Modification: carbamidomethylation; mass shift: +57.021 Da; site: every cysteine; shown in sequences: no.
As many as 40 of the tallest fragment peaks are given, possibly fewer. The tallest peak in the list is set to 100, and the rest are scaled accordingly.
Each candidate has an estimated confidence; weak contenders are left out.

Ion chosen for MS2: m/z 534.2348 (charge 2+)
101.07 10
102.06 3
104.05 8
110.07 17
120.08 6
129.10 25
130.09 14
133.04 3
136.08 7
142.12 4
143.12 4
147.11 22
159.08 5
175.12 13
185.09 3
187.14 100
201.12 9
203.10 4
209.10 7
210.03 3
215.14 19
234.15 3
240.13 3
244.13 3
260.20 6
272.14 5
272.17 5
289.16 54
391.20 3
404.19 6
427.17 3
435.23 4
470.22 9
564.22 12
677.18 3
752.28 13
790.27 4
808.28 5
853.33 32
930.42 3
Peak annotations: {"175.12": "y1 +R", "289.16": "y2 +N", "404.19": "y3 +N(deam)", "564.22": "y4 +C", "752.28": "y6 +GM", "853.33": "y7 +T", "427.17": "y7^2", "215.14": "b2 +TI", "272.14": "y2-NH3", "187.14": "a2", "159.08": "internal TG", "104.05": "Imm-M", "133.04": "Imm-C(cam)"}
Best hit: TITGMCN(deam)NR (prob. 99%)
Theoretical neutral mass: 1066.4536 Da
Precursor mass error: +1.4 ppm
Explained intensity: 59%
Bond coverage: 6 of 8
Protein match: Myeloperoxidase (MPO, P05164)
Location: 175-183
Species: Homo sapiens
Order not fixed by the main ion series: T1-I2, G4-M5

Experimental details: Organism of origin: Homo sapiens. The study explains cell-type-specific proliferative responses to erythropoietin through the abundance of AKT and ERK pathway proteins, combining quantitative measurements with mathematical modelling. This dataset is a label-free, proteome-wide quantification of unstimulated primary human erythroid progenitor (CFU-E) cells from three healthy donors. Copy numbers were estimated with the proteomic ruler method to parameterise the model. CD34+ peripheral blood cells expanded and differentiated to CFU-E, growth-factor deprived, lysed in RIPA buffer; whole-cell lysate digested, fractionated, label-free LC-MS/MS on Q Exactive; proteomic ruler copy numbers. Protease used: trypsin. Which fragmentation method? HCD.